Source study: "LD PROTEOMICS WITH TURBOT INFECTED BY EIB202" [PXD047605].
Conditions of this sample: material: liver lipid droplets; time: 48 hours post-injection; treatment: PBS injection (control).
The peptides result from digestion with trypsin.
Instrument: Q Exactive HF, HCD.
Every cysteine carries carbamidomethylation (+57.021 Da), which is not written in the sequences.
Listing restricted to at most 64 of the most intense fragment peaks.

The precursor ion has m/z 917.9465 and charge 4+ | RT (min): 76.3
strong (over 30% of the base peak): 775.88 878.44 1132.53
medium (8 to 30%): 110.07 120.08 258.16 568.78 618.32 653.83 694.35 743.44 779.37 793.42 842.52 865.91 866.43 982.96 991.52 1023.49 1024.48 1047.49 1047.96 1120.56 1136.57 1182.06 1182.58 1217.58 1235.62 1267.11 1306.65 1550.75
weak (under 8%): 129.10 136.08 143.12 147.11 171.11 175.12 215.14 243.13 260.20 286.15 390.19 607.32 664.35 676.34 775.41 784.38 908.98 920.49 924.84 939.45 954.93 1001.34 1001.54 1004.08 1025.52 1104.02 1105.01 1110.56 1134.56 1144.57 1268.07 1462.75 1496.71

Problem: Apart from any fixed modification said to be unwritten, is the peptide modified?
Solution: Yes. Reportable: deamidation on N8.

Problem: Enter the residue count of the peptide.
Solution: Peptide length = 32 residues.

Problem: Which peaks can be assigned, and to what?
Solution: 110.07: imm(H) | 120.08: imm(F) | 129.10: y1-H2O | 136.08: imm(Y) | 143.12: int(VA-CO) | 147.11: y1 | 171.11: int(VA) | 215.14: int(EL-CO) | 243.13: int(EL) | 260.20: y2 | 568.78: b10²⁺ | 607.32: b5 | 618.32: b11²⁺ | 653.83: b12²⁺ | 676.34: b6-H2O | 694.35: b6 | 775.41: b7-H2O | 784.38: y13²⁺ | 793.42: b7 | 865.91: y14²⁺ | 939.45: y15²⁺ | 982.96: y16²⁺ | 1023.49: b9 | 1047.49: y17²⁺ | 1104.02: y18²⁺ | 1132.53: y19²⁺ | 1136.57: b10 | 1182.06: y20²⁺ | 1217.58: y21²⁺ | 1235.62: b11 | 1267.11: y22²⁺ | 1306.65: b12 | 1462.75: b14 | 1496.71: y12

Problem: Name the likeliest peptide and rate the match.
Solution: HELLNSVN[+0.9840]DIVAVGIESFYATNDHYYSNEILK
Est. probability: 95%
Competing matches: -

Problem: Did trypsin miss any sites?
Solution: Missed sites: 0.

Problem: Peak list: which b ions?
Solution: b5, b6, b7, b9, b10, b11, b12 and b14.

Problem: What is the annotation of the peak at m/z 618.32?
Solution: The identity of the m/z 618.32 peak is b11²⁺: the first 11 residues (HELLNSVNDIV), charge 2+.

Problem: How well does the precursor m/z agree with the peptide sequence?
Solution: m/z calculated: 917.9493. Resulting error: -3.1 ppm.